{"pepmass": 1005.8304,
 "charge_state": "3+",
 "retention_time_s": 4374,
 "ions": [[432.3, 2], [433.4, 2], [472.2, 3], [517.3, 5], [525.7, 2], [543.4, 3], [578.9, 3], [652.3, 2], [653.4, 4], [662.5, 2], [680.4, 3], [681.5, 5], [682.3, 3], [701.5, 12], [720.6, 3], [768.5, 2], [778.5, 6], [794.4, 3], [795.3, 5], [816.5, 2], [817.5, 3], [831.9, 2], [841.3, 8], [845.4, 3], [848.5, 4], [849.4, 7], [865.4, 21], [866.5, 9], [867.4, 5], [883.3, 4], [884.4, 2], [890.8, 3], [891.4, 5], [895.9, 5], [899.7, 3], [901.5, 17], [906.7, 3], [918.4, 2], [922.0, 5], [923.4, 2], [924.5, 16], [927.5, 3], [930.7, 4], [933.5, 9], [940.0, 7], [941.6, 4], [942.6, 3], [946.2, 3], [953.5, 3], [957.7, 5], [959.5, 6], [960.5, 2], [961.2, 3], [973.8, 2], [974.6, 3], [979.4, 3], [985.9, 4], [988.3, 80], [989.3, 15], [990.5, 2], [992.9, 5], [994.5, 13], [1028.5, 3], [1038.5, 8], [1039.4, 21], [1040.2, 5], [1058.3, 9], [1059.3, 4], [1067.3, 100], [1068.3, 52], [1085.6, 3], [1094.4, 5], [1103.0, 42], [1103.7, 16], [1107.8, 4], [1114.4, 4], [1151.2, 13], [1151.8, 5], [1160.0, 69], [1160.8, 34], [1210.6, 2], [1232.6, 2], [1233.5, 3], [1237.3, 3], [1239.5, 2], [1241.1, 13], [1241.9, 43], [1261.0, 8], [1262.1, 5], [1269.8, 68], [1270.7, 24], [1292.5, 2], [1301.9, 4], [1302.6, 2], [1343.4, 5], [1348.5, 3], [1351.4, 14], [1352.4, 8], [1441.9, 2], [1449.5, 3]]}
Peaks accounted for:
701.5: y6
816.5: y7 +D
1028.5: y9 +VI
1085.6: y10 +G
924.5: y17++
988.3: y19++ +GA
1067.3: y21++ +GT
1103.0: y22++ +A
1160.0: y23++ +N
1241.1: y24++ +Y
1269.8: y25++ +G
1351.4: y26++ +Y
901.5: y26+++
883.3: b8
994.5: b20++
1058.3: y21-H2O++
865.4: b8-H2O
866.5: b8-H2O 13C
884.4: b8 13C
Candidate sequences:
1. EANYGYNAGTGAYEDLVAAGVIDPTKVTR [99%]
Modifications: none
Formula: C132H203N35O46
Calculated mass: 3014.4621 Da
Precursor error: +2.4 ppm
Bond coverage: 12 of 28
From protein: Chaperonin GroEL (groEL, A0A4Q0T1Q6)
Residues: 484-512
Neutral mass: 3014.469 Da
Order taken from the database: E1-N3, G9-T10, G11-A12, Y13-A19, V21-I22, P24-R29

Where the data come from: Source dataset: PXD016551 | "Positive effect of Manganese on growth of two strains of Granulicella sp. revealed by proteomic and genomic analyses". Biological source: Granulicella sp. Recorded for this sample: strain: WH15; genome: CP042596; material: cells (cytosolic protein extract); time: day 4 of growth; medium: PSYL5 medium. Digestion: trypsin. Mass spectrometer LTQ Orbitrap Velos, fragmentation CID. Expect fragment mass errors of up to 0.5 m/z.